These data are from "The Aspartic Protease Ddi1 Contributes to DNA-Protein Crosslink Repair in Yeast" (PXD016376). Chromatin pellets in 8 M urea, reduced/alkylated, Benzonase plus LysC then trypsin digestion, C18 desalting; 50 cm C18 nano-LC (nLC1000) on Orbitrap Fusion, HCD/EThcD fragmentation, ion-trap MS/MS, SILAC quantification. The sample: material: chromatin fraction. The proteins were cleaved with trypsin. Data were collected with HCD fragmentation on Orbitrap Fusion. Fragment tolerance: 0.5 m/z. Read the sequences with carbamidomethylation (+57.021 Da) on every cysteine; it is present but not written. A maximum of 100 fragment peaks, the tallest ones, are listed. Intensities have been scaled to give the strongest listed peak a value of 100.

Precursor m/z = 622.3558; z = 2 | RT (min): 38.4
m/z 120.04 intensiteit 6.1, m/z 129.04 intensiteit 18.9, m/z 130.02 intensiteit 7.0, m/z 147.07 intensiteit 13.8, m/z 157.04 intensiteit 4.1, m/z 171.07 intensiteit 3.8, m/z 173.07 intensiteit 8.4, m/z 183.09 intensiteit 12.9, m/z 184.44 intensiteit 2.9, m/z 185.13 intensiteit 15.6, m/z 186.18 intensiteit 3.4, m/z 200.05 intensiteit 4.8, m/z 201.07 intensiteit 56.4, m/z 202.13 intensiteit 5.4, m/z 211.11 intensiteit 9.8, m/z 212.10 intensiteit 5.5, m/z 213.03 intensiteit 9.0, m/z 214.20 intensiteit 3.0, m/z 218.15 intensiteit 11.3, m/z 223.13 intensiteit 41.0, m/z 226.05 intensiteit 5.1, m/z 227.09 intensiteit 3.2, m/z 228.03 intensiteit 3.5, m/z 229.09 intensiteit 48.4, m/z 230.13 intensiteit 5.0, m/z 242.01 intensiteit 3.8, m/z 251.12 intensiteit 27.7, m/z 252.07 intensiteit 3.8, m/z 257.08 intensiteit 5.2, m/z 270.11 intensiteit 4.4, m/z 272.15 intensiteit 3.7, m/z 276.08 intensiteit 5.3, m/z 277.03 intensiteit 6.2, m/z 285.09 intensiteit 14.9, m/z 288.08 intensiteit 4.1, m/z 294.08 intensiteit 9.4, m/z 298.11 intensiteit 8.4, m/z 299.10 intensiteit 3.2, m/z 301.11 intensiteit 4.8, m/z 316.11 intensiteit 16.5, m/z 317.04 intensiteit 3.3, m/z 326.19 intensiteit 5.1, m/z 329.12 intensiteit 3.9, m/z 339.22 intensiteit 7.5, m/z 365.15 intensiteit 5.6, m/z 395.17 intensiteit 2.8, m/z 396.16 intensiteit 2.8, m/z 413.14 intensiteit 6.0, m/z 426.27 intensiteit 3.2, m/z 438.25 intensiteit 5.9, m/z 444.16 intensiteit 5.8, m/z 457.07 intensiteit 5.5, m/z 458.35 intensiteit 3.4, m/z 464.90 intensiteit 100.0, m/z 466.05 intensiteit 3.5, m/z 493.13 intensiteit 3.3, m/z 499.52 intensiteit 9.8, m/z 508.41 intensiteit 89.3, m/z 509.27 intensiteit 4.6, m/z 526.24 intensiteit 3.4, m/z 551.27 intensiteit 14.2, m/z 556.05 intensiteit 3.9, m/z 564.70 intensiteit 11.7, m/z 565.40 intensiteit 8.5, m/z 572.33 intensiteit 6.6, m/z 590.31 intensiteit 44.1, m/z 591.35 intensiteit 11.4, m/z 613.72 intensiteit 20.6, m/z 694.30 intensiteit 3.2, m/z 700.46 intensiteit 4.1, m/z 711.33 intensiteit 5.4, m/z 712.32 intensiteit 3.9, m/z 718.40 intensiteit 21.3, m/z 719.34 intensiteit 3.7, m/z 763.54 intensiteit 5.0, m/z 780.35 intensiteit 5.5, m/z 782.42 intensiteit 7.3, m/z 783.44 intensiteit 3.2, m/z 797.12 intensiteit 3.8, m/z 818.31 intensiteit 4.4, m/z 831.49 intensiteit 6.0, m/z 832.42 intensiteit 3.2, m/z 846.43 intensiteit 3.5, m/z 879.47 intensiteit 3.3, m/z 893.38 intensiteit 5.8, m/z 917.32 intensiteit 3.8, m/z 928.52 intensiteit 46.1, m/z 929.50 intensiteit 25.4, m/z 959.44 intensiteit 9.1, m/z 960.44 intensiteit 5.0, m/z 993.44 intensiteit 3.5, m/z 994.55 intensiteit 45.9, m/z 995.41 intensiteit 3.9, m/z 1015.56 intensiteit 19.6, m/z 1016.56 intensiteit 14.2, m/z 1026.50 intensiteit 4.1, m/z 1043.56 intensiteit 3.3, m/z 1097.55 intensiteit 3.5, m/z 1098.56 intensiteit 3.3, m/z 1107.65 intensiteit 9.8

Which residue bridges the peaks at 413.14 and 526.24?
Gap: 113.10 | Match: leucine or isoleucine (L/I) | Residue mass: 113.08

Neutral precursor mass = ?
1242.697 Da; that is (m/z − 1.00728) times 2.

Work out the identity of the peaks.
y1 = 147.07, y2 = 218.15, y3 = 365.15, y5 = 590.31, y6 = 718.40, y7 = 831.49, y8 = 928.52, y8++ = 464.90, y9 = 1015.56, y9++ = 508.41, b2 = 229.09, b3 = 316.11, b4 = 413.14, b5 = 526.24, b8 = 879.47, b9 = 1026.50, b10 = 1097.55, y1-H2O = 129.04, y5-H2O = 572.33, b2-H2O = 211.11, b3-H2O = 298.11, b4-H2O = 395.17, a2 = 201.07, a3 = 288.08, immonium F = 120.04, y5 M+1 = 591.35, y6 M+1 = 719.34, y7 M+1 = 832.42, y8 M+1 = 929.50, y9 M+1 = 1016.56

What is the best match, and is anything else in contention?
DLSPIKPQFAK [very strong]

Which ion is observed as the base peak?
At m/z 464.90 the ion is y8++, which denotes the last 8 residues (PIKPQFAK), charge 2+.

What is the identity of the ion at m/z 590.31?
Peak m/z 590.31 -> y5: the last 5 residues (PQFAK), charge 1+.

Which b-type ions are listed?
b2, b3, b4, b5, b8, b9 and b10.